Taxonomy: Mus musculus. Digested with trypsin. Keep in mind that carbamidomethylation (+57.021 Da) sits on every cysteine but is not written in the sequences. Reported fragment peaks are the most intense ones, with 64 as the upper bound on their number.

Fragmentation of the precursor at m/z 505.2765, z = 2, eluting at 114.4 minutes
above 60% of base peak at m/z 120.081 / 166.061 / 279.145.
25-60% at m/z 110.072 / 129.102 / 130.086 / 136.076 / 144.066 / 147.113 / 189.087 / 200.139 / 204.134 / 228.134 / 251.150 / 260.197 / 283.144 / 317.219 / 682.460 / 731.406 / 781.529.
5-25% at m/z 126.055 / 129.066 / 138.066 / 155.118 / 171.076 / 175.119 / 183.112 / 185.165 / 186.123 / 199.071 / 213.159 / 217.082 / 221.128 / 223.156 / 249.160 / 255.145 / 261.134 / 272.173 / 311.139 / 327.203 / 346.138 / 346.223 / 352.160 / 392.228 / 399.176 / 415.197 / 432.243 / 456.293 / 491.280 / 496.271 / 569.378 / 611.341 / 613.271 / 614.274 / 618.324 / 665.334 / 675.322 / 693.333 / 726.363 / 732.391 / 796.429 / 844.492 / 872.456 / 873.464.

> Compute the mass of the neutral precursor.
1008.538 Da, which is the difference m/z − 1.00728 multiplied by 2.

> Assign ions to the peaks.
- 147.113: y1
- 204.134: y2
- 317.219: y3
- 432.243: y4
- 618.324: y5
- 731.406: y6
- 844.492: y7
- 166.061: b1
- 279.145: b2
- 392.228: b3
- 693.333: b5
- 129.102: y1-H2O
- 130.086: y1-NH3
- 186.123: y2-H2O
- 261.134: b2-H2O
- 675.322: b5-H2O
- 138.066: a1
- 251.150: a2
- 496.271: prec-H2O^2+
- 415.197: int(LWD)
- 110.072: imm H

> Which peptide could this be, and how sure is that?
(+27.99)-HLLWDLGK
Match probability: 0.90

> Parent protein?
Succinate dehydrogenase cytochrome b560 subunit, mitochondrial (Sdhc, Q9CZB0), residues 134 to 141.

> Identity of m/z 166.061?
At m/z 166.061 the ion is b1, which denotes the first residue (H), charge 1+.

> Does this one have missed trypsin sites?
No missed cleavages.

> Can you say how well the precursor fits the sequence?
The calculated value is m/z 505.2769, and the resulting error is -0.8 ppm.